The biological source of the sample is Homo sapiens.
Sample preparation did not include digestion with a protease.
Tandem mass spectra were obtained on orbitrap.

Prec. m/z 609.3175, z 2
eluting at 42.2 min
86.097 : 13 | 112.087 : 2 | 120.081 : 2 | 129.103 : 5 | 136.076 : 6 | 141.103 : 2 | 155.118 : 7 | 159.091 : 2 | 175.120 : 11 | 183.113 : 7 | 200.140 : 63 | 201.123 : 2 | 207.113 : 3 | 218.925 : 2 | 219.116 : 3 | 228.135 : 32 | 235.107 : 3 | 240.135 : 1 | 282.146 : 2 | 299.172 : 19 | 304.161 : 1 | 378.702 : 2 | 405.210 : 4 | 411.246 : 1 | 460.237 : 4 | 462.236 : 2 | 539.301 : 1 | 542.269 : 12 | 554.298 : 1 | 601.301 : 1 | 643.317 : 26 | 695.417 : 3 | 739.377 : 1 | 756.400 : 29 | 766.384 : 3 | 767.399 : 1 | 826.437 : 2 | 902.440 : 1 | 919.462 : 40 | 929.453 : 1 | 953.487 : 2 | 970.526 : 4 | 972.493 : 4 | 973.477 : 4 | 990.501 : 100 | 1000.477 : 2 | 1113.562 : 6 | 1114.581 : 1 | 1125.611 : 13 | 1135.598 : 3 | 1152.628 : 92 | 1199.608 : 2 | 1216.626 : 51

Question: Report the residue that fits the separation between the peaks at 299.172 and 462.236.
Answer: Measured gap 163.064 versus residue mass 163.063: a match to tyrosine (Y).

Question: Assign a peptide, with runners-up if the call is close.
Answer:
- NIAYLTHTER | 0.99

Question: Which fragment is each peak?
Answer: 86.097 [immonium L/I] | 112.087 [immonium R-NH3] | 136.076 [immonium Y] | 175.120 [y1] | 200.140 [a2] | 207.113 [int AY-CO] | 228.135 [b2] | 235.107 [int AY] | 282.146 [b3-NH3] | 299.172 [b3] | 304.161 [y2] | 378.702 [y6²⁺] | 405.210 [y3] | 460.237 [y7²⁺] | 462.236 [b4] | 542.269 [y4] | 643.317 [y5] | 739.377 [y6-NH3] | 756.400 [y6] | 902.440 [y7-NH3] | 919.462 [y7] | 972.493 [y8-H2O] | 973.477 [y8-NH3] | 990.501 [y8]